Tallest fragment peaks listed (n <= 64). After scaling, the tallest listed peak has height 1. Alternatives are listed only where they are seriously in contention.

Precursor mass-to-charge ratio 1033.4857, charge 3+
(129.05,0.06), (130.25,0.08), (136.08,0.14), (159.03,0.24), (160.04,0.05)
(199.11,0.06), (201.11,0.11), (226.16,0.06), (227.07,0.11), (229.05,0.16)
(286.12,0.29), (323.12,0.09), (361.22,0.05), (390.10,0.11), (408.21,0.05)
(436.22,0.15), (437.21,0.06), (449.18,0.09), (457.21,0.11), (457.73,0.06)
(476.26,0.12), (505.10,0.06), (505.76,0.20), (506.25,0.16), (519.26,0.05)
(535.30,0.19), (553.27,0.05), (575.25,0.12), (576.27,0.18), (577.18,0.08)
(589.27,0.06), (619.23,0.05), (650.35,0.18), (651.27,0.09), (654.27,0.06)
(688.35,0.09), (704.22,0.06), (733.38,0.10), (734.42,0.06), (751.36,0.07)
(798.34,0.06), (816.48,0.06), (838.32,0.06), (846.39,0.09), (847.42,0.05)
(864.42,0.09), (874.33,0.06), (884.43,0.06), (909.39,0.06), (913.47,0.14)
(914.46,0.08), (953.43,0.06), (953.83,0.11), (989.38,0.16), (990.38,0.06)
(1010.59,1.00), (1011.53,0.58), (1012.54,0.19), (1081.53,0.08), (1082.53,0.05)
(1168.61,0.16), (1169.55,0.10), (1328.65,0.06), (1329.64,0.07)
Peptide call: DLGYPEYADQGLDFWC(+57.02)SAPPQIVDTIK
Assignment confidence: near certain, 99%
Also possible: -
Modifications: carbamidomethylation on C16
Elemental formula: C141H204N32O45S
Calculated monoisotopic mass: 3097.4379 Da
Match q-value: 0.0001
Protein: Long-chain acyl-[acyl-carrier-protein] reductase (Tery_2279, Q112R9)
Taxon: Trichodesmium erythraeum
Neutral mass: 3097.435 Da
Stretches of unproven order: D1-L2, P5-Y7, D9-W15, T25-K27
Explained peaks: 129.05 y1-H2O; 136.08 immonium Y; 159.03 immonium W; 201.11 a2; 229.05 b2; 286.12 b3; 361.22 y3; 449.18 b4; 457.21 y8^2+; 476.26 y4; 505.76 y9^2+; 575.25 y5; 688.35 y6; 798.34 y7-H2O; 816.48 y7; 838.32 b7; 909.39 b8; 913.47 y8; 914.46 y8 13C; 1010.59 y9; 1011.53 y9 13C; 1081.53 y10; 1082.53 y10 13C; 1168.61 y11; 1169.55 y11 13C; 1328.65 y12

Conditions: Sample: Trichodesmium erythraeum IMS101. Experimental condition: strain: IMS101. Enzyme: trypsin. Spectrometer: Orbitrap Fusion. MS2 resolution: low (0.5 m/z tolerance).